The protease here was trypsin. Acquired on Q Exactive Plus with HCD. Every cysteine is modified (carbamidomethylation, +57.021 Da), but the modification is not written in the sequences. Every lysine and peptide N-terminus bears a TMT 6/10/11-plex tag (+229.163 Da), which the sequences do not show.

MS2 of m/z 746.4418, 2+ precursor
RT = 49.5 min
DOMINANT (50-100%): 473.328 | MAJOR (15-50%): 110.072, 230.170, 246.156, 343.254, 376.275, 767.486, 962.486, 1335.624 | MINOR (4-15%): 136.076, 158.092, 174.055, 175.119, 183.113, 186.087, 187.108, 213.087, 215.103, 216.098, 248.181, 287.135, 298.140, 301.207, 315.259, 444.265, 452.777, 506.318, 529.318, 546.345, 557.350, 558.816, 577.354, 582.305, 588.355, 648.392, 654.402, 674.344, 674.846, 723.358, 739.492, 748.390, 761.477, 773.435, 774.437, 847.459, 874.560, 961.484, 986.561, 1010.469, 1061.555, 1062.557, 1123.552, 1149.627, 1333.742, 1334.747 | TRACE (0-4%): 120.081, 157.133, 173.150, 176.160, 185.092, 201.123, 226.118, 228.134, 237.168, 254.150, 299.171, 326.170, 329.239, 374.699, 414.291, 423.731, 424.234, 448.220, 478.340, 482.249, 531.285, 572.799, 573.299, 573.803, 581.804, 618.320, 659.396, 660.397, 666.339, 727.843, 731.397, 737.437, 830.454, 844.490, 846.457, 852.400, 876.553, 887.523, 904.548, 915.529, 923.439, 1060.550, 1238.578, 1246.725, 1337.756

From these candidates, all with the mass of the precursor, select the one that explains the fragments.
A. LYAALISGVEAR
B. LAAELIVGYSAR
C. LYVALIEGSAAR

A (LYAALISGVEAR). Matching the b and y ions to the spectrum gives 15 for A, 6 for B and 7 for C.

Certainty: high
Ions assigned: {"136.076": "imm. Y", "158.092": "y1-17", "175.119": "y1", "230.170": "cleaved tag", "246.156": "y2", "315.259": "a1", "343.254": "b1", "506.318": "b2", "531.285": "y5", "577.354": "b3", "618.320": "y6", "648.392": "b4", "737.437": "prec-18^2+", "761.477": "b5", "844.490": "y8", "874.560": "b6", "915.529": "y9", "986.561": "y10", "1149.627": "y11", "1246.725": "b10"}
Likely also present: VDLPIHPDISAESFQWR/3 at m/z 747.06, with b2 444.265, b3 557.350, b4 654.402, y5 723.358, b5 767.486, y6 852.400, b6 904.548, y7 923.439, y8 1010.469, y9 1123.552, y10 1238.578, y11 1335.624